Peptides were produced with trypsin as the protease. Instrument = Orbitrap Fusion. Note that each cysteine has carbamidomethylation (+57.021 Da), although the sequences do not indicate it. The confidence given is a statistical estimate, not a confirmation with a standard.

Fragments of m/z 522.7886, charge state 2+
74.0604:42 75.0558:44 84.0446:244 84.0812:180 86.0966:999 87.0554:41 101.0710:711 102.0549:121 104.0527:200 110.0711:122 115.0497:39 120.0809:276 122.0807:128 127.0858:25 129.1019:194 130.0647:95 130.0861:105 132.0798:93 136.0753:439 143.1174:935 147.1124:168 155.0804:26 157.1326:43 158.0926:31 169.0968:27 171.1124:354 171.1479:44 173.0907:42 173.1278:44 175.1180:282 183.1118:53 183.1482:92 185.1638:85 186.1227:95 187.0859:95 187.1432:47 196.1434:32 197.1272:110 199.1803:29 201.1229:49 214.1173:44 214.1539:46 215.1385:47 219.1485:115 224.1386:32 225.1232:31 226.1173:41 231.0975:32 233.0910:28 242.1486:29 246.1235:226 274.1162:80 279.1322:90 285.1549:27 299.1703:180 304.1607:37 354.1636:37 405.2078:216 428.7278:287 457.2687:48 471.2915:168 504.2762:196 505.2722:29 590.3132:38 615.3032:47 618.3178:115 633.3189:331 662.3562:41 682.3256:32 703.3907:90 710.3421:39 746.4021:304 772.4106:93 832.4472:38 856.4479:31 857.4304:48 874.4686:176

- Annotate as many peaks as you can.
  y1 +R (175.12), y2 +E (304.16), y3 +T (405.21), y4 +V (504.28), y5 +E (633.32), y6 +L (746.40), y7 +Q (874.47), b2 +GI (171.11), b3 +Q (299.17), y1-NH3 (158.09), y5-H2O (615.30), y7-H2O (856.45), y7-NH3 (857.43), y7-H2O(2+) (428.73), a2 (143.12), internal VT-CO (173.13), internal VT-H2O (183.11), internal VT (201.12), internal IQ-CO (214.15), internal TE (231.10), internal IQ (242.15), immonium T (74.06), immonium E-H2O (84.04), immonium L/I (86.10), immonium Q (101.07), immonium E (102.05)

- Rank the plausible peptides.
  GIQLEVTER (confidence 0.99)

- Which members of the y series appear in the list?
  y1, y2, y3, y4, y5, y6 and y7.

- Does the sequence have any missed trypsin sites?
  Missed cleavages: none.